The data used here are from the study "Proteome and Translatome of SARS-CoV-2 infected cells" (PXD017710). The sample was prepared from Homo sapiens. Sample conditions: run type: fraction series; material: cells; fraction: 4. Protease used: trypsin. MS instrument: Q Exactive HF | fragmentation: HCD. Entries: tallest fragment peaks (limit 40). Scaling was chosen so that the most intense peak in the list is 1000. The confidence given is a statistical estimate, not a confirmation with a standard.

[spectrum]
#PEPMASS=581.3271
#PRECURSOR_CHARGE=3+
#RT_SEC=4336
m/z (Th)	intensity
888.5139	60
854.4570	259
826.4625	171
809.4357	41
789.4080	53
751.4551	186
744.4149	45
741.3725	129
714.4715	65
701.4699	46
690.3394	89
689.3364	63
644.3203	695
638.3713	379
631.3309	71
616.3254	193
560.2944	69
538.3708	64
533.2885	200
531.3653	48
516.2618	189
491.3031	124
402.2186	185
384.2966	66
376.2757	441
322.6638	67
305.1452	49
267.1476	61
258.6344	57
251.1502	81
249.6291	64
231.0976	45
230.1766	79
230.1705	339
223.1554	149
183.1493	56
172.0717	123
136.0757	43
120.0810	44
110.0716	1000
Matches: {"(+229.16)-GDNQPLHIFDK(+229.16)": "almost certain, 99%"}
Chemical formula: C73[13C]8H126N18[15N]2O22; Calculated monoisotopic mass: 1740.9565 Da; Precursor error: +1.7 ppm; Explained intensity: 75%; Protein: Peptidylprolyl isomerase domain and WD repeat-containing protein 1 (PPWD1, Q96BP3); Residues: 210-220
Peak assignments:
y1	376.2757
y2	491.3031
y3	638.3713
y4	751.4551
y5	888.5139
b2	402.2186
b3	516.2618
b4	644.3203
b5	741.3725
b6	854.4570
a4	616.3254
a6	826.4625
internal LH-CO	223.1554
internal LH	251.1502
imm. H	110.0716
imm. F	120.0810
intact tag	230.1705